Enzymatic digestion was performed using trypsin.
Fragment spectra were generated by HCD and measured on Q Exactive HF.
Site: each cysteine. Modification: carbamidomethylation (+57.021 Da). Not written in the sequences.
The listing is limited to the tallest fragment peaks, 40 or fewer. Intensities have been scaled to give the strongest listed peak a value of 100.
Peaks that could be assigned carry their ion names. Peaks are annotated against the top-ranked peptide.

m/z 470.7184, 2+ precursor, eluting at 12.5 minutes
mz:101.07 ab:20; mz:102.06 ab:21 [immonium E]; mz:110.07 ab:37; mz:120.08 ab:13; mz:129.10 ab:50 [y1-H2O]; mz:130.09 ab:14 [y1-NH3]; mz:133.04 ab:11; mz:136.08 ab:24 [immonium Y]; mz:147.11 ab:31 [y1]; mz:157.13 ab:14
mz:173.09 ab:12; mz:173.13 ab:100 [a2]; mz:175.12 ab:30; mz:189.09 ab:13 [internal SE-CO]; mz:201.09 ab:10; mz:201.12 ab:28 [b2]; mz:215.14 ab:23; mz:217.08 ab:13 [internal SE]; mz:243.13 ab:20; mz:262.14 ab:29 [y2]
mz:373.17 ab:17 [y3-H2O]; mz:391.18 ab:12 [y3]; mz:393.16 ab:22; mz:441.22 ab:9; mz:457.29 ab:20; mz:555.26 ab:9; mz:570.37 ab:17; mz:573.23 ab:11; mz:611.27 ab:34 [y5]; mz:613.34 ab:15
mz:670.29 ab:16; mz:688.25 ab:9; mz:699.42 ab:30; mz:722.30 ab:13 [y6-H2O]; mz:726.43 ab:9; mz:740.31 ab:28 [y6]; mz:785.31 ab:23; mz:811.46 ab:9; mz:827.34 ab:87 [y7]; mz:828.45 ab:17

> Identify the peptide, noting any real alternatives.
* ISEGYEDK (0.99)

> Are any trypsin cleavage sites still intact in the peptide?
No site was missed.

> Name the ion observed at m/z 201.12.
It is b2 at m/z 201.12: the first 2 residues (IS), charge 1+.

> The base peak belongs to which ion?
Ion: a2. m/z: 173.13. Corresponds to the first 2 residues (IS), charge 1+, minus CO.